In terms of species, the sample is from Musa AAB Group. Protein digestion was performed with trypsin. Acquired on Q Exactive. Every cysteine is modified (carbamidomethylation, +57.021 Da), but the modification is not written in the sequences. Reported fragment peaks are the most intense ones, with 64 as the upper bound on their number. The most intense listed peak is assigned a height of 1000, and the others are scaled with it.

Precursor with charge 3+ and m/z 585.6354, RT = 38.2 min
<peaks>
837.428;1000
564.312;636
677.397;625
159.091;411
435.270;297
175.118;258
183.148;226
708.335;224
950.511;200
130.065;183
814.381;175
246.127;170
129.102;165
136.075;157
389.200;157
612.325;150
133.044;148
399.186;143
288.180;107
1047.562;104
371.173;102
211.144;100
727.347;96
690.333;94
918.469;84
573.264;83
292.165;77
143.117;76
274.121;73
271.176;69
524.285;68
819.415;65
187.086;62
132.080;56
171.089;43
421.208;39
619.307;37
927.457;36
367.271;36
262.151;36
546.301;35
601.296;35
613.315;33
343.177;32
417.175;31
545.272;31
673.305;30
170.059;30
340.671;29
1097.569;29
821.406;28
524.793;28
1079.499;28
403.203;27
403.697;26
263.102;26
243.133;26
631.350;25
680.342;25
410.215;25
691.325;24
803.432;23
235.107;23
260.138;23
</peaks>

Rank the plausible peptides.
  YKETWPLCIEFLR, probability 0.99

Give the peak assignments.
133.044 [immonium C(cam)]; 136.075 [immonium Y]; 159.091 [immonium W]; 175.118 [y1]; 183.148 [int. PL-CO]; 211.144 [int. PL]; 243.133 [int. IE]; 246.127 [int. LC-CO]; 271.176 [y2-NH3]; 274.121 [int. LC]; 292.165 [b2]; 371.173 [int. PLC]; 410.215 [y6-H2O 2+]; 417.175 [int. ETW]; 421.208 [b3]; 435.270 [y3]; 524.285 [y8 2+]; 545.272 [int. KETW]; 546.301 [y4-H2O]; 564.312 [y4]; 677.397 [y5]; 680.342 [a5]; 708.335 [b5]; 819.415 [y6-H2O]; 837.428 [y6]; 918.469 [b7]; 950.511 [y7]; 1047.562 [y8]

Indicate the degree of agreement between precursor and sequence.
The deviation from the calculated m/z of 585.6360 is -1.0 ppm.

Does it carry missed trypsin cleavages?
After K2; 1 in total.

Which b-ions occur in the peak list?
b2, b3, b5 and b7.